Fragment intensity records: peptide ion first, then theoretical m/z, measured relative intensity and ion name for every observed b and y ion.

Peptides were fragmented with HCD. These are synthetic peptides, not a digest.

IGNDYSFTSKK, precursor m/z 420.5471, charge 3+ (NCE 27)
975.478;11 [y8]
860.451;15 [y7]
697.388;34 [y6]
650.278;2 [b6]
610.356;24 [y5]
573.775;100 [y10++]
563.246;3 [b5]
545.264;16 [y9++]
488.243;13 [y8++]
463.287;34 [y4]
430.729;10 [y7++]
400.183;14 [b4]
362.240;13 [y3]
349.198;3 [y6++]
305.682;5 [y5++]
285.156;3 [b3]
275.208;6 [y2]
232.147;3 [y4++]
171.113;9 [b2]
147.113;9 [y1]

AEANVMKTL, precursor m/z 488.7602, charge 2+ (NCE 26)
905.476;4 [y8]
845.419;12 [b8]
776.433;76 [y7]
744.371;3 [b7]
705.396;31 [y6]
616.276;6 [b6]
591.353;23 [y5]
492.285;52 [y4]
485.235;17 [b5]
453.242;2 [y8++]
423.213;2 [b8++]
388.720;7 [y7++]
386.167;12 [b4]
361.245;29 [y3]
353.202;2 [y6++]
272.124;18 [b3]
233.150;21 [y2]
201.087;100 [b2]
132.102;14 [y1]